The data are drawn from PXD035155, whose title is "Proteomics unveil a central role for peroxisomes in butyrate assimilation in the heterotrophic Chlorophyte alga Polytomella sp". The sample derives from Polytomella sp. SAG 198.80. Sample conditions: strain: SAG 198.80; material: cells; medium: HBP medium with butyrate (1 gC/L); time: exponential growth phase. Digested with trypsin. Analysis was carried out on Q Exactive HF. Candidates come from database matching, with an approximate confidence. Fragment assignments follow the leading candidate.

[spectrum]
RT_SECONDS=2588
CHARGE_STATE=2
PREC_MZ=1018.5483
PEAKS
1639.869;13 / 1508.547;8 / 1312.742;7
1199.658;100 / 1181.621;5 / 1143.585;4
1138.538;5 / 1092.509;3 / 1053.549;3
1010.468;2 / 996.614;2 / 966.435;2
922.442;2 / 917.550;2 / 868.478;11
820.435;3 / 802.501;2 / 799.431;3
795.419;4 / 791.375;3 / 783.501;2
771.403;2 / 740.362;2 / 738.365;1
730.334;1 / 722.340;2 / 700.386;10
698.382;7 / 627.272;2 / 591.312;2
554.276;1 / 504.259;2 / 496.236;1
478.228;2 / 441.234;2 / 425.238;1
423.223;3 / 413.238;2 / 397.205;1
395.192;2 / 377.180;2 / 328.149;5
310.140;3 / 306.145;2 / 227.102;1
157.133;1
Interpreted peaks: y7 at 802.501, y11 at 1199.658, y12 +I at 1312.742, y15 +PET at 1639.869, y15(2+) at 820.435, b4 at 397.205, y11-H2O at 1181.621, y13-H2O(2+) at 698.382, int. PE at 227.102, int. PET-H2O at 310.140, int. PET at 328.149, int. PAPE at 395.192, int. PETI at 441.234, int. PAPET at 496.236, int. PNADQT at 627.272
Best hit: EVPAPETIPNADQTLSLIK
Confidence: about even
Neutral mass: 2035.082 Da